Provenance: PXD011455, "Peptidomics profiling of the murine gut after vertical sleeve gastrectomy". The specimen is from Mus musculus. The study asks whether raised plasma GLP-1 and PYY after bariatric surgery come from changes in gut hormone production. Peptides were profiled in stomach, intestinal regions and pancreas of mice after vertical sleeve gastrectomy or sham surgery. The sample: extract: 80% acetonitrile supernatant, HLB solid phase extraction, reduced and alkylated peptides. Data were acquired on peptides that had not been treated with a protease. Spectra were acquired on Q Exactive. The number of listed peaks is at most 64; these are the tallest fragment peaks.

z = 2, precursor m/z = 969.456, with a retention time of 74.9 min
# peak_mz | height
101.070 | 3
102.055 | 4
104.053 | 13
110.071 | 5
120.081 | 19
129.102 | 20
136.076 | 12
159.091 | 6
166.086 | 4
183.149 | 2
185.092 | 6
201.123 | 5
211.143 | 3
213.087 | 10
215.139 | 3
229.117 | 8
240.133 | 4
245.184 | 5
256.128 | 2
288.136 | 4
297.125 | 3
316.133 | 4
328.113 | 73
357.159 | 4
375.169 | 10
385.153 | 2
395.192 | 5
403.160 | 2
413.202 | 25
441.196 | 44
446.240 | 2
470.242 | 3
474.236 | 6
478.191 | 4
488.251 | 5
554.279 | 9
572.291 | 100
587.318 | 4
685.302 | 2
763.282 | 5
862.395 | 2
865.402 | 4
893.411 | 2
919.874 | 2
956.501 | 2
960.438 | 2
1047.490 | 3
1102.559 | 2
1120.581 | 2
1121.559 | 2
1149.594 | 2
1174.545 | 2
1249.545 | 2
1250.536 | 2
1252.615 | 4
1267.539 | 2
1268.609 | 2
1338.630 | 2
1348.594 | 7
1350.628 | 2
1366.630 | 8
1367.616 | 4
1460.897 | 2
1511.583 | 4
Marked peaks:
| m/z | ion |
|---|---|
| 245.184 | y2 +LL |
| 572.291 | y5 +PDD |
| 375.169 | b4 |
| 474.236 | b5 +V |
| 587.318 | b6 +I |
| 960.438 | b10 |
| 1047.490 | b11 +S |
| 1267.539 | b13 +YG |
| 1366.630 | b14 +V |
| 554.279 | y5-H2O |
| 357.159 | b4-H2O |
| 1249.545 | b13-H2O |
| 1250.536 | b13-NH3 |
| 1348.594 | b14-H2O |
| 446.240 | a5 |
| 1338.630 | a14 |
| 288.136 | MGV internal |
| 328.113 | PDD internal |
| 441.196 | PDDL internal |
| 104.053 | M immonium |
| 136.076 | Y immonium |
What it could be:
#1 VSMGVISDGNSYGVPDDLL (prob. 90%)
Molecular formula: C83H132N20O31S
Calculated mass: 1936.9088 Da
Intensity explained: 61%
Protein: Malate dehydrogenase, cytoplasmic (Mdh1, P14152)
Position in protein: 267-285
Species: Mus musculus